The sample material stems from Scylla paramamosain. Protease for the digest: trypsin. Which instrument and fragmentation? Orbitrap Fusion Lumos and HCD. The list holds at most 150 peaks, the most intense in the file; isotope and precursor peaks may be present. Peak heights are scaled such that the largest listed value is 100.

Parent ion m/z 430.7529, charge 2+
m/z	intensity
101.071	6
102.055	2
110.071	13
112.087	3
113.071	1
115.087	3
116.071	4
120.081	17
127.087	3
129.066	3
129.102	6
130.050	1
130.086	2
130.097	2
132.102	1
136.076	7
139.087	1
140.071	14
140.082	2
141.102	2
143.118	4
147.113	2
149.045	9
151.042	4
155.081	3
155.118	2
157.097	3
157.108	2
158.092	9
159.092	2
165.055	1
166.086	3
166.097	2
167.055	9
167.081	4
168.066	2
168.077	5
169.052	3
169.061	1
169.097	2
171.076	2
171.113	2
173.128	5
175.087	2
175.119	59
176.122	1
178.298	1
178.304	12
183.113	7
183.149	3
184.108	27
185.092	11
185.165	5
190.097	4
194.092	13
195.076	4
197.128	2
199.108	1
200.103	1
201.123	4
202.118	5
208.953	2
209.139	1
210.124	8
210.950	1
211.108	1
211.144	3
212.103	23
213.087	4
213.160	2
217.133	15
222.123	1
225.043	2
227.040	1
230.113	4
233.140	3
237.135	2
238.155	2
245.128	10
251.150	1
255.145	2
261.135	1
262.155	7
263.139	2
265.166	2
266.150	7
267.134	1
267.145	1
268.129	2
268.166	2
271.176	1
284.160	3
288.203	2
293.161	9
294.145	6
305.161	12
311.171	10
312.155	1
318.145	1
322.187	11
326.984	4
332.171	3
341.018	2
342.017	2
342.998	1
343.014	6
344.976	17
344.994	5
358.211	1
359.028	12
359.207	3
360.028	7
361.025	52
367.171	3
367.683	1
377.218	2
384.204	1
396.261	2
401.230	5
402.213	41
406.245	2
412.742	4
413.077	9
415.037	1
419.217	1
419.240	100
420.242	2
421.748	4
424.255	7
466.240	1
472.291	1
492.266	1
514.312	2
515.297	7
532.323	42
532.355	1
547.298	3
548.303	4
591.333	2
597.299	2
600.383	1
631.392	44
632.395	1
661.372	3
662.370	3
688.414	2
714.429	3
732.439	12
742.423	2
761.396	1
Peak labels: 175.12: y_1 +R, 322.19: y_2 +F, 419.24: y_3 +P, 532.32: y_4 +L, 631.39: y_5 +V, 732.44: y_6 +T, 230.11: b_2 +QT, 157.11: y_1-H2O, 158.09: y_1-NH3, 305.16: y_2-NH3, 401.23: y_3-H2O, 402.21: y_3-NH3, 514.31: y_4-H2O, 515.30: y_4-NH3, 714.43: y_6-H2O, 358.21: y_6-NH3(2+), 212.10: b_2-H2O, 213.09: b_2-NH3, 311.17: b_3-H2O, 312.16: b_3-NH3, 424.26: b_4-H2O, 101.07: a_1, 202.12: a_2, 421.75: p-H2O(2+), 173.13: int. TV-CO, 183.11: int. TV-H2O, 183.15: int. LP-CO, 185.17: int. VL-CO, 201.12: int. TV, 211.14: int. LP, 213.16: int. VL, 217.13: int. PF-CO, 245.13: int. PF, 112.09: Imm-R-NH3, 120.08: Imm-F, 176.12: y_1 M+1, 420.24: y_3 M+1, 632.40: y_5 M+1
ID: QTVLPFR - 0.99
Modified residues: none | Molecular formula: C40H65N11O10 | Error: -0.4 ppm | Explained intensity: 52% | Cleavage: one end was not made by the enzyme